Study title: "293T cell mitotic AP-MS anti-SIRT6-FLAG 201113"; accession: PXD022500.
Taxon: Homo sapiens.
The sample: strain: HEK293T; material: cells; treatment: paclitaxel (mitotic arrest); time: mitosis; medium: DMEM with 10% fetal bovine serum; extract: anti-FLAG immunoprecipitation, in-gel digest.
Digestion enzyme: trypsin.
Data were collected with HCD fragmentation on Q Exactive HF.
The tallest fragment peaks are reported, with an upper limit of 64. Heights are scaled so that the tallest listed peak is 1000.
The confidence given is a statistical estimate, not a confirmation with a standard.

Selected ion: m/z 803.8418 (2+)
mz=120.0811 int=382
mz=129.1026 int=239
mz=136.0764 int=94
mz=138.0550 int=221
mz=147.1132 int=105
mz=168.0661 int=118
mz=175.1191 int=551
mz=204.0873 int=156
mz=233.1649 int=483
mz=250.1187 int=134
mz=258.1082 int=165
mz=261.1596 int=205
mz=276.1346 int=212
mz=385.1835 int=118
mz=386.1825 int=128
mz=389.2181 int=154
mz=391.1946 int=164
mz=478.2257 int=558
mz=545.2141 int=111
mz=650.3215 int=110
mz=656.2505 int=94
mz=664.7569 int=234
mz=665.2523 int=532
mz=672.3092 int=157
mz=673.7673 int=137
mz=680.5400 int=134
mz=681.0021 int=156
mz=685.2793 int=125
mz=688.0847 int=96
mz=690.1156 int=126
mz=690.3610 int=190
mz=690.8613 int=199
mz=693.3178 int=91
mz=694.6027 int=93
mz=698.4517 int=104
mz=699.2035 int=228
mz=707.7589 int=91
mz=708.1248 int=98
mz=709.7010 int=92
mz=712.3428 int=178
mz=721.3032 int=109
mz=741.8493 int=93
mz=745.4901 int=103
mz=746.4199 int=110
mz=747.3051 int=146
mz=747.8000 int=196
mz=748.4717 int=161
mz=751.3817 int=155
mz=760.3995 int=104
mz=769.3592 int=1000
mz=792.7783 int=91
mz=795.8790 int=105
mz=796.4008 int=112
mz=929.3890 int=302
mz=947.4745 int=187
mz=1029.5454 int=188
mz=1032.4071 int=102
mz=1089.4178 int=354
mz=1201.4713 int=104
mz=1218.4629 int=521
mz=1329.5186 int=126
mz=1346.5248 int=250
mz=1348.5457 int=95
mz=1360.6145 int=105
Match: LFQEC(cam)C(cam)PH(cam)STDR
Match probability: 90%
Also possible: none
Modified residues: carbamidomethylation on C5, carbamidomethylation on C6 and carbamidomethylation on H8
Molecular formula: C65H99N21O23S2
Explained intensity: 56%
Protein match: Heterogeneous nuclear ribonucleoprotein K (HNRNPK, P61978)
Position in protein: 180-191
Organism: Homo sapiens
Neutral mass: 1605.669 Da
Order not fixed by the main ion series: T10-D11
Peak labels: 175.1191 (y1 +R), 391.1946 (y3 +TD), 478.2257 (y4 +S), 672.3092 (y5 +H(cam)), 769.3592 (y6 +P), 385.1835 (y6 2+), 929.3890 (y7 +C(cam)), 1089.4178 (y8 +C(cam)), 545.2141 (y8 2+), 1218.4629 (y9 +E), 1346.5248 (y10 +Q), 673.7673 (y10 2+), 747.3051 (y11 2+ +F), 261.1596 (b2 +LF), 389.2181 (b3 +Q), 664.7569 (y10-H2O 2+), 665.2523 (y10-NH3 2+), 233.1649 (a2), 258.1082 (internal QE), 276.1346 (internal FQ), 120.0811 (immonium F), 747.8000 (y11 2+ isotope)